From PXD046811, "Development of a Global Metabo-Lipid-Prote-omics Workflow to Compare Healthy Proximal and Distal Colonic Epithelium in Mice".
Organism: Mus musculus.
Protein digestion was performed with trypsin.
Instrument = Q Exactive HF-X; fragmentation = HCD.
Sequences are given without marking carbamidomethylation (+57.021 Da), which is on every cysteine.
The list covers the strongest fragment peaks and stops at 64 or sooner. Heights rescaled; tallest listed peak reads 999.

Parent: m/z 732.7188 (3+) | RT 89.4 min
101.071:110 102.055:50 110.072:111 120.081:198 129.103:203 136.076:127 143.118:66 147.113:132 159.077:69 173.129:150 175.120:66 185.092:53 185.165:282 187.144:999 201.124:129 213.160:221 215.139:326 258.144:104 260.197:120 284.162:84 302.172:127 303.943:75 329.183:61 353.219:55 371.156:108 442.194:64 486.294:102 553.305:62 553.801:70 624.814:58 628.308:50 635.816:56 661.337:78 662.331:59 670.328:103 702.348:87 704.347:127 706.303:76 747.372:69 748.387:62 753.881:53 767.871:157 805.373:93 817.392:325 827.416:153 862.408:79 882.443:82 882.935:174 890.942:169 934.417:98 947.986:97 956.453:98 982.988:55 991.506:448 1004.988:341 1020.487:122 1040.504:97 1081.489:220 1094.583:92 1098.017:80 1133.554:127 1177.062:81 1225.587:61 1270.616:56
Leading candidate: TLSLQFVHHICLTCPEIK
Posterior probability: 0.99
Other candidates: none found
Molecular formula: C98H158N26O27S2 | Bond coverage: 11 of 17 | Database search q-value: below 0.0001 | Organism: Mus musculus | Measured neutral mass: 2195.135 Da | Residues whose order the peaks leave open: T1-L2, L4-Q5, H9-I10, C11-L12, T13-C14, P15-E16
Assigned peaks: 187.144 [a2]; 991.506 [y16++]; 215.139 [b2]; 129.103 [y1-H2O]; 120.081 [F immonium]; 882.935 [y14-NH3++]; 827.416 [y13++]; 173.129 [internal LS-CO]; 147.113 [y1]; 201.124 [internal LS]; 302.172 [b3]; 704.347 [y11++]; 1020.487 [y8]; 260.197 [y2]; 110.072 [H immonium]; 101.071 [Q immonium]; 486.294 [y4]; 947.986 [y15++]; 284.162 [b3-H2O]; 882.443 [y14-H2O++]; 661.337 [y16+++]; 747.372 [y6]; 329.183 [internal SLQ]; 635.816 [y10++]; 982.988 [y16-NH3++]; 753.881 [y12++]; 102.055 [E immonium]; 628.308 [y5-H2O]